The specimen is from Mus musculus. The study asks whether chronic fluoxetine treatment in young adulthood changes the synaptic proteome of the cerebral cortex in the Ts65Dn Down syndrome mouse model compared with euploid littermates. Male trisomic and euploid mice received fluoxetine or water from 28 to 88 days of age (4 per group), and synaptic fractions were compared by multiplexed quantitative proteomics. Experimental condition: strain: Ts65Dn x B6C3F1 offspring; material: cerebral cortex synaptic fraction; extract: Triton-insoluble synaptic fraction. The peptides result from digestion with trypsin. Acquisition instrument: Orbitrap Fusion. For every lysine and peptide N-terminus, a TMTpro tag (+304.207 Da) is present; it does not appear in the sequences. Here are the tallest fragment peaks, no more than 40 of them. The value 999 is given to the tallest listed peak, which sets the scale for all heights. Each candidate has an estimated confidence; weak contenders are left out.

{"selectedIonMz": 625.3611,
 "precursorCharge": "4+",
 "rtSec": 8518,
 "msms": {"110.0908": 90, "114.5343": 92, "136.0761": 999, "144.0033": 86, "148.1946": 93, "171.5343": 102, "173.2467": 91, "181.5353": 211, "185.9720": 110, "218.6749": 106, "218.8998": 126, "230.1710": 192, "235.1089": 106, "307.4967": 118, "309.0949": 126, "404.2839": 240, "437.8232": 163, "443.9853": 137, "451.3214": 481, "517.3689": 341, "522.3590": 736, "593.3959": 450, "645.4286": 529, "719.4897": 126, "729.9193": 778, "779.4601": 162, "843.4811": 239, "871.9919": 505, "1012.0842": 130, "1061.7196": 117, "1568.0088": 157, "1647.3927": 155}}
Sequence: VLQIVTNRDDVQGYAAK
Posterior probability: 99%
Modifications: only the fixed ones; Calculated mass: 2497.4150 Da; Intensity explained: 67%; Bonds covered: 9 of 16; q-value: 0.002; Source protein: AP-2 complex subunit alpha-1 (Ap2a1, P17426); Order not fixed by the main ion series: I4-D10, V11-Q12
Peak annotations: 136.0761 imm Y; 729.9193 b10^2+; 522.3590 y2; 645.4286 b3; 871.9919 b13^2+; 451.3214 y1; 593.3959 y3; 517.3689 b2; 404.2839 b1; 843.4811 b12^2+; 235.1089 internal YA